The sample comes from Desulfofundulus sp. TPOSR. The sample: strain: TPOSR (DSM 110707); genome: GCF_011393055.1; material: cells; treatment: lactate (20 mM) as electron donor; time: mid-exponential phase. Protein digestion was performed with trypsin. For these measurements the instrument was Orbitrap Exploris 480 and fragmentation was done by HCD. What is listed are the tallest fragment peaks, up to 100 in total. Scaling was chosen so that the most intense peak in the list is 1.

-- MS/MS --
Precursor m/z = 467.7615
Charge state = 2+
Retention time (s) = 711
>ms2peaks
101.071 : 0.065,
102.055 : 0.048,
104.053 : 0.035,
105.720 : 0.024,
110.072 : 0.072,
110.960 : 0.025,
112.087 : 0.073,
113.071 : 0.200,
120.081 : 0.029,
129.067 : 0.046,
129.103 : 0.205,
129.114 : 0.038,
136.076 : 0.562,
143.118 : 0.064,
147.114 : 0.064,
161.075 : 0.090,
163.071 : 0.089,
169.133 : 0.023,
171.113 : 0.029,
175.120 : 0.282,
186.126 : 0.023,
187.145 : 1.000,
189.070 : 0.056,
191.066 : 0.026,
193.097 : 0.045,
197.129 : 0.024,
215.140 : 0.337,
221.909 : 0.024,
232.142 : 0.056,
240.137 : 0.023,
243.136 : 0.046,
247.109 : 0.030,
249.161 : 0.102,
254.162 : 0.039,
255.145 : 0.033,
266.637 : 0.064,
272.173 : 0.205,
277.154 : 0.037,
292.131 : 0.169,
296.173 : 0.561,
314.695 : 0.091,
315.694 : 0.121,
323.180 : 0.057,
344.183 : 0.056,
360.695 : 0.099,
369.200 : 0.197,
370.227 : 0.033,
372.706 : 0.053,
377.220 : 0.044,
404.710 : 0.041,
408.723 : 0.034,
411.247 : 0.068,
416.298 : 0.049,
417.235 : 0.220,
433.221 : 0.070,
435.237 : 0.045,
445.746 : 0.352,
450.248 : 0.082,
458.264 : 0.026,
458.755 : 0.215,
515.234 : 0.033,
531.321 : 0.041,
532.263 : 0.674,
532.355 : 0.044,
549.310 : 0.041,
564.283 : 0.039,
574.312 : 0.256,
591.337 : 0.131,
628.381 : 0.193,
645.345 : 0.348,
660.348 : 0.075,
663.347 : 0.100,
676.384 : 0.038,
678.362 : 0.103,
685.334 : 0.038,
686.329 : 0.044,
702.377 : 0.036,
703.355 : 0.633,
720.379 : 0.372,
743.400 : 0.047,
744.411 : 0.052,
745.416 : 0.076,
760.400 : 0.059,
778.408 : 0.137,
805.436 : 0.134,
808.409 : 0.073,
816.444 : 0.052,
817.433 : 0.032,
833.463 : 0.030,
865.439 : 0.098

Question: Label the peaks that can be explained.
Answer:
- y1 +R, 175.12
- y2 +P, 272.17
- y4 +YR, 591.34
- y4^2, 296.17
- y5 +E, 720.38
- y5^2, 360.70
- y6 +L, 833.46
- y6^2, 417.24
- b2 +TL, 215.14
- b3 +E, 344.18
- b5 +YR, 663.35
- b6 +P, 760.40
- y2-18, 254.16
- y2-17, 255.15
- y3-17, 411.25
- y4-17, 574.31
- y5-18, 702.38
- y5-17, 703.36
- y6-17, 816.44
- y6-17^2, 408.72
- b2-18, 197.13
- b5-18, 645.35
- a2, 187.15
- prec-18^2, 458.76
- int(LE), 243.14
- immonium E, 102.06
- immonium R-17, 112.09
- immonium R, 129.11
- immonium Y, 136.08

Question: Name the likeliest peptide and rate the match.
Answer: TLEYRPR
Certainty: probable
Apparently also in the isolation window: AGYLYHGR [z=2] - b2 129.07, y2 232.14, b3 292.13, y3 369.20, y4 532.26, y6 808.41, y7 865.44